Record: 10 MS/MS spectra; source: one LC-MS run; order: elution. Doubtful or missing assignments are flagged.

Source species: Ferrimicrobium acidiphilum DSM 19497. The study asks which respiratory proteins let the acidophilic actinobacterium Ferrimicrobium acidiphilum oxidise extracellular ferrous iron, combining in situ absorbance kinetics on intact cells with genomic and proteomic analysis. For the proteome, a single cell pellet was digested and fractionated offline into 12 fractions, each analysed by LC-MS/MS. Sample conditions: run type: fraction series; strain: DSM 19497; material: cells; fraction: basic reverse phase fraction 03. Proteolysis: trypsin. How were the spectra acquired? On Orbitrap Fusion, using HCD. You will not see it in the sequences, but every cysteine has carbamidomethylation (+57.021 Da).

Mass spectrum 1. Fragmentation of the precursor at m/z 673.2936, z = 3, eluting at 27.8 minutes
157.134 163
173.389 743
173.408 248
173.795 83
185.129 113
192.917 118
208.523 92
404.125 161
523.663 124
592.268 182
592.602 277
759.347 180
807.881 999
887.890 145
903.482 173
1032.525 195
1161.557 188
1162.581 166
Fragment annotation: y14^2 759.347 | y15^2 +P 807.881 | y16^2 +C 887.890 | y16^3 592.268 | b4 404.125 | y16^3 M+1 592.602
Match: GGECPLQDQ[Deamidated]AFAHGSGETR 30%; alternatively GGECPLQ[Deamidated]DQAFAHGSGETR 25%
These differ only in where the modification sits.

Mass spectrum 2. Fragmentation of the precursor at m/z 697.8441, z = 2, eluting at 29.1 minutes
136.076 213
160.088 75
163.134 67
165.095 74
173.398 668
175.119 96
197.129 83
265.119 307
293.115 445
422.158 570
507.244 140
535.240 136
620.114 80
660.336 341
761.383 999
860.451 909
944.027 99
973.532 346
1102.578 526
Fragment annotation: y1 +R 175.119 | y6 660.336 | y7 +T 761.383 | y8 +V 860.451 | y9 +I 973.532 | y10 +E 1102.578 | b2 +YE 293.115 | b3 +E 422.158 | b4 +I 535.240 | a2 265.119 | a4 507.244 | immonium Y 136.076
Match: YEEIVTGEAEVR 99%

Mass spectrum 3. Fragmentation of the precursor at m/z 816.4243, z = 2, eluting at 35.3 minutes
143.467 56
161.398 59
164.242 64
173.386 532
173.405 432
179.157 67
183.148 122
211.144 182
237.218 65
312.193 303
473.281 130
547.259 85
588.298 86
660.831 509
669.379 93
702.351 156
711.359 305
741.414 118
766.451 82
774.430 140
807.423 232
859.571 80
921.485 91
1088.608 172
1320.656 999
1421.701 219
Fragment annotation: y4 473.281 | y8 921.485 | y12 1320.656 | y12^2 660.831 | y13 +T 1421.701 | b2 +PL 211.144 | b3 +T 312.193 | y13-H2O^2 702.351 | a2 183.148 | precursor-H2O^2 807.423
Match: PLTPSTNFSVDNLAR 85%

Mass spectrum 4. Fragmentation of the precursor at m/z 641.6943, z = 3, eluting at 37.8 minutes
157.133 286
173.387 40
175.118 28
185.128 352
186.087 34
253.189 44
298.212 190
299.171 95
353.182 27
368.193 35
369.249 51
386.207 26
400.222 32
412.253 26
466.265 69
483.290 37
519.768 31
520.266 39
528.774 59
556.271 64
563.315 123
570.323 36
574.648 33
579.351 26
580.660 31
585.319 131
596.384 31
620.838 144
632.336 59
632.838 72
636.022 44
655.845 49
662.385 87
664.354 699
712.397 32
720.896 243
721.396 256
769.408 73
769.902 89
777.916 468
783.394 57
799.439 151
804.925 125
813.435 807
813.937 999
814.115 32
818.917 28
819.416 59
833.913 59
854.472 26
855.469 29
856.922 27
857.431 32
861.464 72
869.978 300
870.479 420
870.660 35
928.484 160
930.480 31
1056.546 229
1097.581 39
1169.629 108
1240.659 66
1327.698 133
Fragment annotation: y1 +R 175.118 | y5 563.315 | y6 +V 662.385 | y7 +H 799.439 | y7^2 400.222 | y8 +Q[Deamidated] 928.484 | y9 +Q 1056.546 | y9^2 528.774 | y10 +I 1169.629 | y10^2 585.319 | y11 +A 1240.659 | y11^2 620.838 | y12 +S 1327.698 | y12^2 664.354 | y13^2 +L 720.896 | y14^2 +N 777.916 | y15^2 +A 813.435 | y16^2 +I 869.978 | b2 +AL 185.128 | b3 +I 298.212 | b4 +A 369.249 | b5 +N 483.290 | b6 +L 596.384 | y9-H2O^2 519.768 | y9-NH3^2 520.266 | y12-NH3^2 655.845 | y14-NH3^2 769.408 | y15-NH3^2 804.925 | y16-NH3^2 861.464 | b5-NH3 466.265 | b6-NH3 579.351 | a2 157.133 | precursor-NH3^3 636.022 | int(AN) 186.087 | int(IAN) 299.171 | int(LIAN) 412.253 | y13^2 M+1 721.396 | y15^2 M+1 813.937 | y16^2 M+1 870.479
Match: ALIANLSAIQQ[Deamidated]HVTTSVR 95%; alternatively ALIANLSAIQ[Deamidated]QHVTTSVR 5%
These differ only in where the modification sits.

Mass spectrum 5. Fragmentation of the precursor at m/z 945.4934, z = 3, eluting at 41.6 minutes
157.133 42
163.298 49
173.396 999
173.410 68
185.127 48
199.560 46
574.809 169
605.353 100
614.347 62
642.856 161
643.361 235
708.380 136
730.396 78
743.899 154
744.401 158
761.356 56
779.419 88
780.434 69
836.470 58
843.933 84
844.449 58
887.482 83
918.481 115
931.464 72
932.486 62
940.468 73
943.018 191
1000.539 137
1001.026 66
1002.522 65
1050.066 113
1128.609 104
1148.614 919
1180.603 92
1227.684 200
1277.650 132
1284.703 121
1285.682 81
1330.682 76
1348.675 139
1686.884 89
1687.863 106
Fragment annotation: y7 836.470 | y11 1148.614 | y11^2 574.809 | y12 +E 1277.650 | y13 +A 1348.675 | b10 918.481 | b12 +PI 1128.609 | b13 +V 1227.684 | b13^2 614.347 | b14 +G 1284.703 | b14^2 642.856 | b15^2 +M 708.380 | b16^2 +A 743.899 | b17^2 +A 779.419 | b18 +E 1686.884 | b18^2 843.933 | y13-H2O 1330.682 | b21-H2O^2 940.468 | b14^2 M+1 643.361 | b16^2 M+1 744.401
Match: GLSGAHPLNAPIVGMAAEPGGTGYWLVAK 90%

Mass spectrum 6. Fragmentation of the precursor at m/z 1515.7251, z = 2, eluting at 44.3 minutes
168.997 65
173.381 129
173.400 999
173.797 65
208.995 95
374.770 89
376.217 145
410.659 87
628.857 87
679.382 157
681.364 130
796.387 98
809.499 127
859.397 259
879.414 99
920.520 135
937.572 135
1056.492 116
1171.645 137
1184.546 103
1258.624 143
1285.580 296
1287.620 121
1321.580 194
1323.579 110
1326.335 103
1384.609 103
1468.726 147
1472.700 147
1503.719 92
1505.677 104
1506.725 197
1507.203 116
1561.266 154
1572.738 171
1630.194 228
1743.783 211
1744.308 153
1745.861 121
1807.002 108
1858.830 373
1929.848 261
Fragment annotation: y4 376.217 | y7 +AYA 681.364 | y8 +D 796.387 | y10 +EM 1056.492 | y11 +Q 1184.546 | y12 +T 1285.580 | y15 +TSV 1572.738 | y17 +GN 1743.783 | y18 +N[Deamidated] 1858.830 | y19 +A 1929.848 | b8 809.499 | b11 +QYA 1171.645 | b7-NH3 679.382 | b9-NH3 920.520 | precursor-NH3^2 1506.725
Match: GLALNLNLQYAN[Deamidated]GNTSVTQEMDAYASAAK with an M+1 precursor 55%; alternatively GLALNLNLQ[Deamidated]YAN[Deamidated]GNTSVTQEMDAYASAAK 30%
Either deamidation, or the instrument picked a heavier isotope.

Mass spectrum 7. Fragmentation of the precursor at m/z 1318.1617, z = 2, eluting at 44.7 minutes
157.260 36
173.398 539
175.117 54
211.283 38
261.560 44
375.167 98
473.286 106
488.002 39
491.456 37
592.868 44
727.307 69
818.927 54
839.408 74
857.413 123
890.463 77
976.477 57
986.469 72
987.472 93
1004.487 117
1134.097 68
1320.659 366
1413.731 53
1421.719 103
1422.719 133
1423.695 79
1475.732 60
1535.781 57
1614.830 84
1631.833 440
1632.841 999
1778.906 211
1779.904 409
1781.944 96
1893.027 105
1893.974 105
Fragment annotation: y1 +R 175.117 | y4 +NLA 473.286 | y12 1320.659 | y13 +T 1421.719 | y15 +PL 1631.833 | y16 +F 1778.906 | b9 857.413 | b10 +F 1004.487 | y15-NH3 1614.830 | b8-NH3 727.307 | b9-H2O 839.408 | b10-H2O 986.469 | b10-NH3 987.472 | int(PNY) 375.167 | y13 M+1 1422.719 | y16 M+1 1779.904
Match: GPGASPNYIFPLTPSTNFSVDNLAR 90%

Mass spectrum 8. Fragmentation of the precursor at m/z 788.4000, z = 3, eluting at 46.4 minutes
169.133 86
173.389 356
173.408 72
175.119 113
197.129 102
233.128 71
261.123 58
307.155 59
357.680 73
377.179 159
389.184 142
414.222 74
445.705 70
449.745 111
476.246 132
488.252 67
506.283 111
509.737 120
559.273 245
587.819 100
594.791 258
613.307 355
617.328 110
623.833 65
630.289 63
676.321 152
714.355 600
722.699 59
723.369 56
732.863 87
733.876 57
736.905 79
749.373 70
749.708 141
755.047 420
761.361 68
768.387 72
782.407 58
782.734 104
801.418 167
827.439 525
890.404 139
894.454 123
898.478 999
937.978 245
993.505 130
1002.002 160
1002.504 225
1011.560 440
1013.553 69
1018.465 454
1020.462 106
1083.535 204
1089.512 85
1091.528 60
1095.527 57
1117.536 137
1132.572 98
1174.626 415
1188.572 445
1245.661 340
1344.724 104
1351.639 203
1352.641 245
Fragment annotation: y1 +R 175.119 | y3 +SD 377.179 | y4 +V 476.246 | y5 +H 613.307 | y5^2 307.155 | y6 +T 714.355 | y6^2 357.680 | y7 +I 827.439 | y7^2 414.222 | y8 +A 898.478 | y8^2 449.745 | y9 +I 1011.560 | y9^2 506.283 | y10 +Y 1174.626 | y10^2 587.819 | y11 +A 1245.661 | y12 +V 1344.724 | y13^2 +Q 736.905 | y14^2 +E 801.418 | y15^2 +W 894.454 | y16^2 +S 937.978 | y17^2 +Q 1002.002 | y18^2 +Y 1083.535 | y18^3 722.699 | b2 +PV 197.129 | b4 +YQ 488.252 | b6 +SW 761.361 | b7 +E 890.404 | b8 +Q 1018.465 | b9 +V 1117.536 | b10 +A 1188.572 | b11 +Y 1351.639 | b17^2 993.505 | a2 169.133 | y17^2 M+1 1002.504 | b11 M+1 1352.641
Match: PVYQSWEQVAYIAITHVSDR with an M+1 precursor 45%; alternatively VPYQSWEQVAYIAITHVSDR with an M+1 precursor 30%
The order of two neighbouring residues is in doubt.

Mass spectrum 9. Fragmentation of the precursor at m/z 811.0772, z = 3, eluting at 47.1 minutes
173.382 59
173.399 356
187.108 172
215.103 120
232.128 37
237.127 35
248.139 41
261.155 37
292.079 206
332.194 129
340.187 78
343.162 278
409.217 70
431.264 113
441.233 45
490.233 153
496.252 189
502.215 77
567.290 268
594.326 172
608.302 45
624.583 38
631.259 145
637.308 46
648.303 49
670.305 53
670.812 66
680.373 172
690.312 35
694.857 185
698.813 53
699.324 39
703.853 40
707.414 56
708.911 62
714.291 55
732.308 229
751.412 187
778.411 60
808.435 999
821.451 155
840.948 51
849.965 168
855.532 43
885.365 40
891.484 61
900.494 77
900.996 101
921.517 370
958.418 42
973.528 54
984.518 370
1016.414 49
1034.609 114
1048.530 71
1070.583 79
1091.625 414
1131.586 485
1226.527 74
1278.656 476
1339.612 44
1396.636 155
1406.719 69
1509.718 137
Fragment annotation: y3 +YAR 409.217 | y4 +S 496.252 | y5 +A 567.290 | y6 +L 680.373 | y7 +A 751.412 | y8 +G 808.435 | y9 +I 921.517 | y10 +L 1034.609 | y11 +G 1091.625 | y17^2 849.965 | y18^2 +T 900.494 | b2 +MC 292.079 | b4 +PI 502.215 | b5 +E 631.259 | b6 +T 732.308 | b8 +PE 958.418 | b11 +GPN 1226.527 | b12 +I 1339.612 | b13 +G 1396.636 | b14 +L 1509.718 | y17-H2O^2 840.948 | y18-H2O^2 891.484 | b6-H2O 714.291 | int(PIE) 340.187 | int(PIET) 441.233 | int(PEGPNI) 608.302 | y18^2 M+1 900.996
Match: MCPIETPEGPNIGLIGALASYAR with an M+1 precursor 99%

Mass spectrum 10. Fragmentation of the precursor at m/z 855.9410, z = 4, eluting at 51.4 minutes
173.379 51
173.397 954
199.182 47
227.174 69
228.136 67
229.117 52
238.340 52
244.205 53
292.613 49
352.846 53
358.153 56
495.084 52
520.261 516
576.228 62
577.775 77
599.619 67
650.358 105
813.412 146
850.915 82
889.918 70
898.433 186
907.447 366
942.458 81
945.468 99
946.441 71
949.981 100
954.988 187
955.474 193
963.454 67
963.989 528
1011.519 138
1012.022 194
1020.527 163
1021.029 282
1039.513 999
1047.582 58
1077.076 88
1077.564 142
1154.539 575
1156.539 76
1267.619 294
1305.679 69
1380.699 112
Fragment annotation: y6 650.358 | y7 +Y 813.412 | y8 +E 942.458 | y9 +P 1039.513 | y9^2 520.261 | y10 +D 1154.539 | y10^2 577.775 | y11 +I 1267.619 | y12 +L 1380.699 | b2 +LN 228.136 | b8 963.454 | b16^2 907.447 | b17^2 +L 963.989 | b18^2 +L 1020.527 | b19^2 +L 1077.076 | b16-H2O^2 898.433 | b17-H2O^2 954.988 | b17-NH3^2 955.474 | b18-H2O^2 1011.519 | b18-NH3^2 1012.022 | int(EV) 229.117 | b18^2 M+1 1021.029
Match: LNTDEVQYIVQHSGTQLLLIDPEYADIFGK with an M+1 precursor 90%